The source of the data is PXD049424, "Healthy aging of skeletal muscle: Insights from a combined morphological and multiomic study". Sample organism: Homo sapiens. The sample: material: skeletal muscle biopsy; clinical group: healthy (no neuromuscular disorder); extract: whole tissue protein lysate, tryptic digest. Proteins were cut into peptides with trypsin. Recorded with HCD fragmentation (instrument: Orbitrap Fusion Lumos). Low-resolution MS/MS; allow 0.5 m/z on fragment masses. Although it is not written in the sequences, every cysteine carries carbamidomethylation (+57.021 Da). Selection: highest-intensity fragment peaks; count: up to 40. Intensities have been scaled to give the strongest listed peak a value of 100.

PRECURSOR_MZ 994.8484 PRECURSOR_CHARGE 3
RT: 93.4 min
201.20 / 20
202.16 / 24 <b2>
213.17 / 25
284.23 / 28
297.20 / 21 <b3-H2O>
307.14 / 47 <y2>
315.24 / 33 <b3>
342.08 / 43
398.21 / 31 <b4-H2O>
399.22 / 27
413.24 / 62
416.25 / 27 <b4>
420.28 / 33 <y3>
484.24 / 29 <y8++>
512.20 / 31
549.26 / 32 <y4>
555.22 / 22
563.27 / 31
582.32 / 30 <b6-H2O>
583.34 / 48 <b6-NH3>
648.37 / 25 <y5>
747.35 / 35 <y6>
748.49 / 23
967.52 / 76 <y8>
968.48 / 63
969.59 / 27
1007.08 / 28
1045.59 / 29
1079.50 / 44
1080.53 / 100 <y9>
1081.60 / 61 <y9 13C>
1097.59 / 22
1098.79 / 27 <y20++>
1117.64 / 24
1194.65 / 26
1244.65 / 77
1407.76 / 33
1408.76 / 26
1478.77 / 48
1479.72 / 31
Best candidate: NSITLAWGKPIYDGGSEILGYVVEICK [fairly confident]
Mods: only the fixed ones; Molecular formula: C136H212N32O41S; Monoisotopic mass: 2981.5208 Da; Error: +0.8 ppm; Share of listed intensity explained: 46%; Bonds covered: 11 of 26; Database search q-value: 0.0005; Protein: Titin (TTN, Q8WZ42); Location: 24861-24887; Taxon: Homo sapiens; Precursor neutral mass: 2981.523 Da; Order taken from the database: N1-S2, L5-W7, G8-I18, G20-Y21, C26-K27